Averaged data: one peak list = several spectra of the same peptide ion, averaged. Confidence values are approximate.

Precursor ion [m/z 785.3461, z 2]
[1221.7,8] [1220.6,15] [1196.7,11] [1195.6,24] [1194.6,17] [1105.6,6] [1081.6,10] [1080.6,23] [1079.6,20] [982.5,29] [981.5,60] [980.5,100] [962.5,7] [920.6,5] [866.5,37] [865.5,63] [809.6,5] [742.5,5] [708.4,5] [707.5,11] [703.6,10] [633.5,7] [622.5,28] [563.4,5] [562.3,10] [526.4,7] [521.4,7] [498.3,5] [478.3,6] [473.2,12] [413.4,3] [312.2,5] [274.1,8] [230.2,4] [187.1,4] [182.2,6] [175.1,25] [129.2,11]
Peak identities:
y_1: 175.1
y_2: 274.1
y_5: 622.5
y_8: 865.5
y_9: 980.5
y_10: 1079.6
y_11: 1194.6
y_9-18: 962.5
b_4-18: 473.2
a_5: 562.3
y_8 isotope: 866.5
y_9 isotope: 981.5
Candidates, best first:
- LDM(ox)DVDGADNSFVR	99%
Modifications: oxidation on M3; Molecular formula: C64H100N18O26S; Calculated monoisotopic mass: 1568.6777 Da; Bonds covered: 7 of 13

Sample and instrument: Sample from Zea mays. Fragmentation = HCD. Fragments were measured at unit resolution, so match them within 0.5 m/z.